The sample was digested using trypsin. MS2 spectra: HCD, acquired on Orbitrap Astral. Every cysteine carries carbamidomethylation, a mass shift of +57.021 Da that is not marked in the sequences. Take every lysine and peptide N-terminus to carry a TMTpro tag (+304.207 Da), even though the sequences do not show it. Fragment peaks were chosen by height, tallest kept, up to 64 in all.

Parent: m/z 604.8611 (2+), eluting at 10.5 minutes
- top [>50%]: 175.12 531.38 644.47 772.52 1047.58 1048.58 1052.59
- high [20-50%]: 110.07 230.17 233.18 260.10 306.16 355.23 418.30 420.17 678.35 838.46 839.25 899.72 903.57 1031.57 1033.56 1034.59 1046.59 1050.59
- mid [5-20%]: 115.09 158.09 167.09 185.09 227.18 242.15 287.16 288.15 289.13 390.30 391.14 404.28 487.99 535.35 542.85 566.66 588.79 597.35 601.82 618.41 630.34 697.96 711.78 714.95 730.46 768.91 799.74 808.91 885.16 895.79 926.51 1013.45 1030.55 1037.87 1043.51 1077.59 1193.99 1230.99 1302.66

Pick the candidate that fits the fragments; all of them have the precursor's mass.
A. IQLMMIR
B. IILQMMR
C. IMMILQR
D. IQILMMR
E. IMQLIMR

Answer B: IILQMMR. Matched fragment ions of the b and y series: 3 for A, 9 for B, 3 for C, 6 for D and 5 for E.

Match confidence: 95%
Annotated peaks: [(175.12, "y1 +R"), (306.16, "y2 +M"), (678.35, "y5 +LQM"), (418.30, "b1 +I"), (531.38, "b2 +I"), (644.47, "b3 +L"), (772.52, "b4 +Q"), (903.57, "b5 +M"), (1034.59, "b6 +M"), (158.09, "y1-NH3"), (288.15, "y2-H2O"), (289.13, "y2-NH3"), (420.17, "y3-NH3"), (390.30, "a1"), (355.23, "ILQ internal"), (391.14, "QMM internal")]